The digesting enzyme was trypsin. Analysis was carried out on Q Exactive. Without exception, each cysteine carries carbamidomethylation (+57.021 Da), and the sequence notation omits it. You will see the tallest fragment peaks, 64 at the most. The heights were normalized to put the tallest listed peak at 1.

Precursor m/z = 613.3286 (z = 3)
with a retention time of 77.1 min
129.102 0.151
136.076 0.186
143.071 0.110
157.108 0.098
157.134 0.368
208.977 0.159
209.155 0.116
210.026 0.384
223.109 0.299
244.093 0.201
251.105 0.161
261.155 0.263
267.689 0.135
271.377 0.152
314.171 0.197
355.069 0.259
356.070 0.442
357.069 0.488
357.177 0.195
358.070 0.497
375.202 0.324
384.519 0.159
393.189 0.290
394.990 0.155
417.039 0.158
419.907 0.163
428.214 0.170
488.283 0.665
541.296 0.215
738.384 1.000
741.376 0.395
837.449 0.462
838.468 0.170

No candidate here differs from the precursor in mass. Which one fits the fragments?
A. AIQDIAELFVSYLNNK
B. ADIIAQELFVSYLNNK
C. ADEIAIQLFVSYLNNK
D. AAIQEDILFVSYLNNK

Option: A; peptide: AIQDIAELFVSYLNNK. b and y ion matches: 8 for A, 6 for B, 6 for C and 6 for D.

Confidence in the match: 0.99
Fragment ions:
y(2): 261.155
y(3): 375.202
y(4): 488.283
y(6): 738.384
y(7): 837.449
b(4): 428.214
b(5): 541.296
b(7): 741.376
y(1)-18: 129.102
a(2): 157.134
int SY-28: 223.109
int QD: 244.093
int SY: 251.105
int IAE: 314.171
int IQD: 357.177
imm Y: 136.076